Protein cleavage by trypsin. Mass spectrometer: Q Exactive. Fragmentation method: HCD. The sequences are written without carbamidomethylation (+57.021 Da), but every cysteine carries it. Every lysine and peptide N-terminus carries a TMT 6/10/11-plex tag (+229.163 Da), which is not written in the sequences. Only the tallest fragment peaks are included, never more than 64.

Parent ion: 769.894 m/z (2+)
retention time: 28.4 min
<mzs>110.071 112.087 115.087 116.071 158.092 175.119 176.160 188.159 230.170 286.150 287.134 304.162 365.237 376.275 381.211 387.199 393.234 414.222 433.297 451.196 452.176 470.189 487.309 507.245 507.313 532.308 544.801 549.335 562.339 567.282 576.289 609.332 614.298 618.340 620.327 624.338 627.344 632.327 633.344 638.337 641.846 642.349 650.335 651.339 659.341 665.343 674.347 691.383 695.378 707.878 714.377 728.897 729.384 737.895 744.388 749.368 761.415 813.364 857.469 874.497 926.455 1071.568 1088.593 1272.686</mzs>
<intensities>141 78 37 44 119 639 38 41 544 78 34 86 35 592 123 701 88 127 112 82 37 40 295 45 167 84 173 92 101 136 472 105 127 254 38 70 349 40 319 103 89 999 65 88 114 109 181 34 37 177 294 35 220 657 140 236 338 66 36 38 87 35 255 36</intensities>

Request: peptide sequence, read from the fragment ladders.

The precursor ion (m/z 769.894, charge 2+) has a neutral mass of 1537.773 Da.

Stepping through the y ions from the C-terminus, beginning from water plus a proton (19.018):
y1 175.119: +156.101 = R
y2 304.162: +129.043 = E
y3 451.196: +147.034 = M(+15.99)
Mass difference, last y ion to MH+: 1087.58 = an unresolved gap

b ions, from the N-terminus, starting at a proton (1.007):
b1 393.234: +392.227 = Y with the terminal +229.16
b2 549.335: +156.101 = R
b4 761.415: +212.080 = a gap consistent with D + P
b5 874.497: +113.082 = L/I
b7 1088.593: +214.096 = a gap consistent with D + V
Step from the last b ion to MH+ less water: 432.18 = an unresolved gap

These steps get as far as YR[212.080]L[214.096]M(ox)ER, leaving the gaps open. Each L may be isoleucine.

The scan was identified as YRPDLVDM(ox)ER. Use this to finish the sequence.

- PD: calculated 212.080, observed 212.080
- VD: calculated 214.095, observed 214.096
The peptide's calculated mass is 1537.776 Da.

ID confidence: very strong, 99%
Identified fragments:
Imm-R-NH3	112.09
y1-NH3	158.09
y1	175.12
whole tag	230.17
y2-H2O	286.15
y2-NH3	287.13
y2	304.16
a1	365.24
y3-CH4SO	387.20
b1	393.23
y3	451.20
b2-NH3	532.31
b7++	544.80
b2	549.34
y6-CH4SO	714.38
prec-CH4SO++	737.90
b4-NH3	744.39
b4	761.42
b5-NH3	857.47
b5	874.50
y8-CH4SO	926.46
b7-NH3	1071.57
b7	1088.59